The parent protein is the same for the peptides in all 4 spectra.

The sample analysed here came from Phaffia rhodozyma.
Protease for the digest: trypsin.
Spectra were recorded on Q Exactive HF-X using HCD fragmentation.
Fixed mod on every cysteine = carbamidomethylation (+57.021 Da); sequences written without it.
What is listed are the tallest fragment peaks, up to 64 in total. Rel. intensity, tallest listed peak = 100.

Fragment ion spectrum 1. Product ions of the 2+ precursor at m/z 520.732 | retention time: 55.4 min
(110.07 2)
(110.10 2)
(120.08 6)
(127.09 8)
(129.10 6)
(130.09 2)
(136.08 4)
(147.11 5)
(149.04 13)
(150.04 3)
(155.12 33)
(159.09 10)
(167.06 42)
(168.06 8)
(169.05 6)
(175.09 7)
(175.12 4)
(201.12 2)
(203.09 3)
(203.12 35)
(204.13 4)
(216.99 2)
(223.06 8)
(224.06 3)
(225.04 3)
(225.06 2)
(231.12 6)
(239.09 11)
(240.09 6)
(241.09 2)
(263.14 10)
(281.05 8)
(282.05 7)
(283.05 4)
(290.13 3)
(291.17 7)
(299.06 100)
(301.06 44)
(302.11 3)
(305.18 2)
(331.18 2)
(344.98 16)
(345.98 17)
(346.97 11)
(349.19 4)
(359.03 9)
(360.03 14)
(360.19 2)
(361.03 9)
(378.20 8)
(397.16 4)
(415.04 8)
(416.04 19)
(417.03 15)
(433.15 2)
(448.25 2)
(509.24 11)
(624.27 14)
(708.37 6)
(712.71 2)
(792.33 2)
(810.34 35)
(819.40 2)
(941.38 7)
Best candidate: VMWDMSSGK [99%]
Annotation: y1 at 147.11, y2 at 204.13, y3 at 291.17, y4 at 378.20, y5 at 509.24, y6 at 624.27, y7 at 810.34, y8 at 941.38, b2 at 231.12, y1-H2O at 129.10, y1-NH3 at 130.09, y4-H2O at 360.19, y7-H2O at 792.33, y7-NH3++ at 397.16, a2 at 203.12, MWD internal at 433.15, imm W at 159.09

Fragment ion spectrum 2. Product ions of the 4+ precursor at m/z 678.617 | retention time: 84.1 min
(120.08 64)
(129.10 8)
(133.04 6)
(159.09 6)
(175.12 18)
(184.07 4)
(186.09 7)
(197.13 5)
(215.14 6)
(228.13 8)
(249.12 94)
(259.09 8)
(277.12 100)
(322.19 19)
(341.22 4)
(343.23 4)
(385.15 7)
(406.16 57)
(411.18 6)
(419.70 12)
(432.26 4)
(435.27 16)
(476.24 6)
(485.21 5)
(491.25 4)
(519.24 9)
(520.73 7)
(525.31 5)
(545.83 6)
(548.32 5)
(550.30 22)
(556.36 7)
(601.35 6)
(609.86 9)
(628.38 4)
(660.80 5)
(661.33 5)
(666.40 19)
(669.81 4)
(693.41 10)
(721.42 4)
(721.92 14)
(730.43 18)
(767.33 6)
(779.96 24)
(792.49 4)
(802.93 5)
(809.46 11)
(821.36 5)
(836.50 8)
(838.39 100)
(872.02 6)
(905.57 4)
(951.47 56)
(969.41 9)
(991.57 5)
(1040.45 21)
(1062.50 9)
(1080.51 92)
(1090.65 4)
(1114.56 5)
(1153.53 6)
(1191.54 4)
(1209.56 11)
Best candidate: LDSHENAAMAIVQLQGQLVHGRPVK [99%]
Annotation: y3 at 343.23, y5 at 556.36, y6 at 693.41, y7 at 792.49, y8 at 905.57, y10 at 1090.65, y10++ at 545.83, y11++ at 609.86, y12++ at 666.40, y13++ at 730.43, y14++ at 779.96, y15++ at 836.50, y16++ at 872.02, b7 at 767.33, b9 at 969.41, b9++ at 485.21, b10 at 1040.45, b10++ at 520.73, b11 at 1153.53, y1-H2O at 129.10, y11-NH3++ at 601.35, y13-NH3++ at 721.92, b18-H2O++ at 951.47, IVQ internal at 341.22
Further peaks fit a co-eluting peptide: FEELCQDLFR/2 at m/z 678.82, with y1 at 175.12, b2 at 277.12, y2 at 322.19, b3 at 406.16, y3 at 435.27, b4 at 519.24, y4 at 550.30, y6 at 838.39, y8 at 1080.51, y9 at 1209.56

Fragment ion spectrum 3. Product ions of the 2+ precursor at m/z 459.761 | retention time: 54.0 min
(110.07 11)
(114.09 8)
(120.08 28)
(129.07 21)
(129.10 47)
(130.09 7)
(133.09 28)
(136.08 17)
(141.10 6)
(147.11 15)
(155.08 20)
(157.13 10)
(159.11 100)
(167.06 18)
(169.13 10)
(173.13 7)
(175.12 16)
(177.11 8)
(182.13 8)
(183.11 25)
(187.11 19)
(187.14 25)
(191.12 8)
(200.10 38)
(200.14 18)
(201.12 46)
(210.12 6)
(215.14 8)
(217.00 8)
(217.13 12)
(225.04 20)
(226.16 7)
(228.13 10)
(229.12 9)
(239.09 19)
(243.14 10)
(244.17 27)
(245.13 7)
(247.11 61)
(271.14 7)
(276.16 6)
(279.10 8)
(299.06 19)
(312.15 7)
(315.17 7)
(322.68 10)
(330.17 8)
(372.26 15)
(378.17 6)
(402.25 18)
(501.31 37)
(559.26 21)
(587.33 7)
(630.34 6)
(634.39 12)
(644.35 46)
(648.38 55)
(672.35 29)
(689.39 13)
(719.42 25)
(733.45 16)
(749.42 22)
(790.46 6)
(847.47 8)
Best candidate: AGAAFVNLR [99%]
Annotation: y1 at 175.12, y3 at 402.25, y4 at 501.31, y5 at 648.38, y6 at 719.42, y7 at 790.46, y8 at 847.47, b2 at 129.07, b3 at 200.10, b4 at 271.14, a4 at 243.14, imm F at 120.08
Further peaks fit a co-eluting peptide: SVQVTIDYVKPK/3 at m/z 459.60, with y1 at 147.11, b2 at 187.11, y2 at 244.17, b3 at 315.17, y3 at 372.26, y5 at 634.39, y6 at 749.42

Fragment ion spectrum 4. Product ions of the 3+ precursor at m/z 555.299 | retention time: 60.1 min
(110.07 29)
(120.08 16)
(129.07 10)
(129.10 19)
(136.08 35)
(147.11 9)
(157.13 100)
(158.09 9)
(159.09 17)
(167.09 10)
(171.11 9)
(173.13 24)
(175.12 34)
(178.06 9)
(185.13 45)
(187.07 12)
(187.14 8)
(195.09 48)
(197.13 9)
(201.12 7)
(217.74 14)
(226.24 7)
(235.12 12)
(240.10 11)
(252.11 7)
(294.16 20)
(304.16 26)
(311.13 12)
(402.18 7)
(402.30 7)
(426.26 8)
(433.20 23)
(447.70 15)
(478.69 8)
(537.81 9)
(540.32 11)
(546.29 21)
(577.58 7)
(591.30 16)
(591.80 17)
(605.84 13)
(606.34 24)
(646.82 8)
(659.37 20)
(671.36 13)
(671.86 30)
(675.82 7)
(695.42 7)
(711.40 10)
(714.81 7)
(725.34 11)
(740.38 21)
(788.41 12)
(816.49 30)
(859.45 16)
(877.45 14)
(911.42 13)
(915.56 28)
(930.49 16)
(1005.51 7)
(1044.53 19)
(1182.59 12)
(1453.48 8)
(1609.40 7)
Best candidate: AIVAQHNAAELIEER [99%]
Annotation: y1 at 175.12, y2 at 304.16, y3 at 433.20, y4 at 546.29, y5 at 659.37, y6 at 788.41, y7 at 859.45, y8 at 930.49, y9 at 1044.53, y10++ at 591.30, y13++ at 740.38, b2 at 185.13, b10 at 1005.51, y1-NH3 at 158.09, y11-NH3++ at 646.82, b13-H2O++ at 671.86, a2 at 157.13, VA internal at 171.11, HN internal at 252.11, imm H at 110.07, y10++ isotope at 591.80

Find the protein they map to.
Polyadenylate-binding protein (A0A0F7ST56).

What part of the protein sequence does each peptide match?
AIVAQHNAAELIEER (129-143), AGAAFVNLR (231-239), VMWDMSSGK (448-456), LDSHENAAMAIVQLQGQLVHGRPVK (587-611).

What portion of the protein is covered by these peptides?
The peptides cover 58 of the 736 residues, i.e. 8%.